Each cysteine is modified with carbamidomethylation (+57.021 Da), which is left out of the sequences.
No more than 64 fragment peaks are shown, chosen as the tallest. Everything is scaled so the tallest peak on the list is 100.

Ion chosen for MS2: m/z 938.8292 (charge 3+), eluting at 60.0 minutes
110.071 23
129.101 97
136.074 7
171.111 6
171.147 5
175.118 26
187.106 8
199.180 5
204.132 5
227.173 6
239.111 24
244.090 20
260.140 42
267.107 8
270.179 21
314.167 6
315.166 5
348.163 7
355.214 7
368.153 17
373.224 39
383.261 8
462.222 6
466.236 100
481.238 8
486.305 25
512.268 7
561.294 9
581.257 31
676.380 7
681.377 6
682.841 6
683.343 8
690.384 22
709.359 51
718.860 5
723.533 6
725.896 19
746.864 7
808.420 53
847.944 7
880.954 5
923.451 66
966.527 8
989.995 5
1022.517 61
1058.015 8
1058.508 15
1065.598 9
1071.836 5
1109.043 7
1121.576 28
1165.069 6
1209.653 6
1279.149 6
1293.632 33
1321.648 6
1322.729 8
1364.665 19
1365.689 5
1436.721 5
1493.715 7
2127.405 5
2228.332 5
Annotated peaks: y1 +R (175.118) | y4 +GYA (466.236) | y5 +D (581.257) | y6 +K (709.359) | y7 +V (808.420) | y8 +D (923.451) | y8++ (462.222) | y9 +V (1022.517) | y10 +V (1121.576) | y10++ (561.294) | y12 +GD (1293.632) | y13 +A (1364.665) | y13++ (682.841) | y15++ +GA (746.864) | y21++ (1058.015) | y23++ +LT (1165.069) | b2 +MK (260.140) | b3 +I (373.224) | b4 +I (486.305) | b8 (966.527) | b9 +V (1065.598) | b11 +SG (1209.653) | b12 +L (1322.729) | b13++ +G (690.384) | b14++ +A (725.896) | b3-H2O (355.214) | b13-H2O++ (681.377) | internal GL (171.111) | internal VS (187.106) | internal II-CO (199.180) | internal II (227.173) | internal TH (239.111) | internal AGD (244.090) | internal HE (267.107) | internal DVV (314.167) | internal THE (368.153) | internal LTHE (481.238) | imm. H (110.071) | imm. Y (136.074) | y13++ isotope (683.343) | y21++ isotope (1058.508)
Hits:
#1 MKIILTHEVSGLGAAGDVVDVKDGYAR [confident, 99%]
PTMs: none
Calculated monoisotopic mass: 2813.4746 Da
Explained intensity: 78%
Cleavages seen: 19 of 26
Taxon: Streptomyces coelicolor

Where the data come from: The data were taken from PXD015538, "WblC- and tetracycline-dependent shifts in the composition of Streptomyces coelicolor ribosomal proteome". Biological source: Streptomyces coelicolor A3(2). Recorded for this sample: strain: A3(2); material: 70S ribosome fraction; genotype: wild type; treatment: untreated. Proteolysis was carried out with trypsin. How were the spectra acquired? On Q Exactive, using HCD.